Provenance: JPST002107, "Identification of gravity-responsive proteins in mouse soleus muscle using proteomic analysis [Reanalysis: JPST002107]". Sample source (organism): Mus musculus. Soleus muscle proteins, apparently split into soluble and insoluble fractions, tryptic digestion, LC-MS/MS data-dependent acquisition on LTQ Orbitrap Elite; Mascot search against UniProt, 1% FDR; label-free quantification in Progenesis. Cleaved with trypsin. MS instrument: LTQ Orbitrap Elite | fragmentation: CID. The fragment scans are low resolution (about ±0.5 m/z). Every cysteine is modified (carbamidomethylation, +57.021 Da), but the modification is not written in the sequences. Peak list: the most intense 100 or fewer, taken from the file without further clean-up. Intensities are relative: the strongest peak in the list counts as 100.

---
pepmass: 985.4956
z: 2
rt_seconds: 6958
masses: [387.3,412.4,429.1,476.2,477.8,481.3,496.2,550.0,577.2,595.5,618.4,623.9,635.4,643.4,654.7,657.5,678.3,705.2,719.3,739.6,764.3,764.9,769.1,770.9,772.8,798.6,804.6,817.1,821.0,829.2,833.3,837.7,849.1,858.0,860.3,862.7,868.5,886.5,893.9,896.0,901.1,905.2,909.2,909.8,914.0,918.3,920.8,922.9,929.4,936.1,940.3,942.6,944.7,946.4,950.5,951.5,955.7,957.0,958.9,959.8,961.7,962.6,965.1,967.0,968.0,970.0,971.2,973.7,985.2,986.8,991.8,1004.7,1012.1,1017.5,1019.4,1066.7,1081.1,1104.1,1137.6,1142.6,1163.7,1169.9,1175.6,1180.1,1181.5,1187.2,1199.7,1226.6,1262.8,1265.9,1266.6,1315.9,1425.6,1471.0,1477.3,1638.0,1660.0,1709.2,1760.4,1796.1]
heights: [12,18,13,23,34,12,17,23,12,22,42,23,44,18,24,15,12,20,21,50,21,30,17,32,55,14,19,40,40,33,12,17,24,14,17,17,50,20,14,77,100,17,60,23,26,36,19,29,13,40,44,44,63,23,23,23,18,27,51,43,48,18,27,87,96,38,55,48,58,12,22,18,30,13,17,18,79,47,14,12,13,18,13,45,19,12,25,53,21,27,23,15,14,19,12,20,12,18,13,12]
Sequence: (carb)-AMTTFLSTLGAQCVIASR
Match probability: 0.40
Next best: none
Measured neutral mass: 1968.977 Da
Fragment annotation:
* 961.7 = y9+
* 1262.8 = y12+
* 886.5 = y8-H2O+
* 705.2 = y6+
* 1066.7 = b10+
* 962.6 = y9+ iso1
* 1137.6 = b11+
* 1425.6 = b13+
* 1175.6 = y11+
* 1796.1 = b17+
* 481.3 = y9++
* 577.2 = b5-H2O+
* 833.3 = y7+